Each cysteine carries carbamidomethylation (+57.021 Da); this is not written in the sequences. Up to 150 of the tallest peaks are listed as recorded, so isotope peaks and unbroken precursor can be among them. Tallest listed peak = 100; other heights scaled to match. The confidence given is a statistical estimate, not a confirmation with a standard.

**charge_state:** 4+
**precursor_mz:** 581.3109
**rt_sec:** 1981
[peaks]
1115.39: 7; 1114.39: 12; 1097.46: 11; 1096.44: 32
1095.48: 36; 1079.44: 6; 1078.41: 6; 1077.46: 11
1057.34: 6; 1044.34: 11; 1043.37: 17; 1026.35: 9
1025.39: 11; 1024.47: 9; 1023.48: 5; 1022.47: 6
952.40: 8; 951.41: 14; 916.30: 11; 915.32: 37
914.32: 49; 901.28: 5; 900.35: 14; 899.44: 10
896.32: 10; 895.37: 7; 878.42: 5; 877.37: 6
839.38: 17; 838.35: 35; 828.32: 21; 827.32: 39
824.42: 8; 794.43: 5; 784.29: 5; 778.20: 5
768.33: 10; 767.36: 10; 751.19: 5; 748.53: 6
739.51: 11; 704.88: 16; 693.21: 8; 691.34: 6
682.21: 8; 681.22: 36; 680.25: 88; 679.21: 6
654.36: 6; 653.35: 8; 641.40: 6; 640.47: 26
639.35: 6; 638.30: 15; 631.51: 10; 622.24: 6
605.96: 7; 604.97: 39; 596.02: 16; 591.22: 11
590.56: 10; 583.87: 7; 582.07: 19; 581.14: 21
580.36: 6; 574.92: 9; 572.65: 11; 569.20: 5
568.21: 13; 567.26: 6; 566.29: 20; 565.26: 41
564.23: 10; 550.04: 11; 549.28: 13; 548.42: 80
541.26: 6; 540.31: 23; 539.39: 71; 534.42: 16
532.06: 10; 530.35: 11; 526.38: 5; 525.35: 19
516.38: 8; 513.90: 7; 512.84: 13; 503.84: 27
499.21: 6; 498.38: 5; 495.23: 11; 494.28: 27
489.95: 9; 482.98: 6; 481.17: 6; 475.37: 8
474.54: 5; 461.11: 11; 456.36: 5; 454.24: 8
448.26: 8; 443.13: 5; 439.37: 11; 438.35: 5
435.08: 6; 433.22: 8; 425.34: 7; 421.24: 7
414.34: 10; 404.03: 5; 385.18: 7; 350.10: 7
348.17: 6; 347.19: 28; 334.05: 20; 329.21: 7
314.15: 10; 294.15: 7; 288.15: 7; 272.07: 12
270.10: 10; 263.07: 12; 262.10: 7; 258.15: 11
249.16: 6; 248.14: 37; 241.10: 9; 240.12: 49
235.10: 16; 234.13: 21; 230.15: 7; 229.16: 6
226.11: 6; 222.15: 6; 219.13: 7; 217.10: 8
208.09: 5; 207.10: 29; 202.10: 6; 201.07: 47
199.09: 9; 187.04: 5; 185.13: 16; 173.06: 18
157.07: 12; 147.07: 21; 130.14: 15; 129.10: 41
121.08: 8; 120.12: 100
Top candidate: EKPKVELAEAIAESFDAFVTK, 85%; KEPKVELAEAIAESFDAFVTK, 10%
PTMs: none | Chemical formula: C106H168N24O34 | Calculated monoisotopic mass: 2321.2155 Da | Mass error: -0.4 ppm | Bonds covered: 15 of 20 | Protein match: Integrator complex subunit 3 (IntS3, Q7PLS8) | Taxon: Drosophila melanogaster
Assignments under the best match: imm. F (120.12); y1-H2O (129.10); y1 (147.07); y2 (248.14); b2 (258.15); y3 (347.19); y7 2+ (414.34); y4 (494.28); y4 isotope (495.23); b9 2+ (512.84); b10-H2O 2+ (539.39); b10 2+ (548.42); y5 (565.26); y5 isotope (566.29); b11 2+ (604.97); b12 2+ (640.47); y6 (680.25); y6 isotope (681.22); b13 2+ (704.88); b14-H2O 2+ (739.51); b7 (824.42); y7 (827.32); y7 isotope (828.32); b8 (895.37); y8 (914.32); y8 isotope (915.32); b9 (1024.47); y9-H2O (1025.39); y9-H2O isotope (1026.35); y9 (1043.37); y9 isotope (1044.34); b10 (1095.48); y10 (1114.39); y10 isotope (1115.39)

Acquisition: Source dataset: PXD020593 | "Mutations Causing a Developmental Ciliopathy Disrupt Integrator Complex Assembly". Species listed for the study: Drosophila melanogaster and Homo sapiens. Recorded for this sample: strain: S2. Cleaved with trypsin. These spectra were measured on Orbitrap Fusion. Expect fragment mass errors of up to 0.5 m/z.